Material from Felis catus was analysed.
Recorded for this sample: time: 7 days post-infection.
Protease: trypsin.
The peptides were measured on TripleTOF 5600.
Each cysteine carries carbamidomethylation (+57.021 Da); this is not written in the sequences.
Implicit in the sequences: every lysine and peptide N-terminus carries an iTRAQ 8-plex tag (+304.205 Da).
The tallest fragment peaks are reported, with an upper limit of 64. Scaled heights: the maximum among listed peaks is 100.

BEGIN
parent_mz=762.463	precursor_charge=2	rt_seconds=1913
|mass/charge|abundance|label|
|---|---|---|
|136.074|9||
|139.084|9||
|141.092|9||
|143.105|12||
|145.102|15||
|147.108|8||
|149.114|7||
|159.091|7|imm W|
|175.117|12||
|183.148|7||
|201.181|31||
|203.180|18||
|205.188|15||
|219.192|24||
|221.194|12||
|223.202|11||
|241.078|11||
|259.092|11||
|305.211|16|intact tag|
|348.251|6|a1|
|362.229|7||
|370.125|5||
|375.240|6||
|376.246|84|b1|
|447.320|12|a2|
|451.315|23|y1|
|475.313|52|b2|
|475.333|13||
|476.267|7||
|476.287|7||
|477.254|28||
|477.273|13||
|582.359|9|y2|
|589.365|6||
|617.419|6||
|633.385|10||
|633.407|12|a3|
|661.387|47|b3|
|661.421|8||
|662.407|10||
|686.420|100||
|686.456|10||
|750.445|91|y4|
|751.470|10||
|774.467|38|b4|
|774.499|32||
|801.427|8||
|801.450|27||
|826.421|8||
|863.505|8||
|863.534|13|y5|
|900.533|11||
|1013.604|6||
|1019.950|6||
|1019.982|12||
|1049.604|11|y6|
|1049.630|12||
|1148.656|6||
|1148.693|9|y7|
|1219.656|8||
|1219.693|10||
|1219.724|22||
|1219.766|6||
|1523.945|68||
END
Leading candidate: AVWLPAMK
Confidence: confident
Mods: only the fixed ones
Monoisotopic mass: 1522.9155 Da
Share of listed intensity explained: 38%
From protein: AP complex subunit beta (AP1B1, A0ABI7ZF95)
Organism: Felis catus
Neutral mass: 1522.911 Da
Order not fixed by the main ion series: P5-A6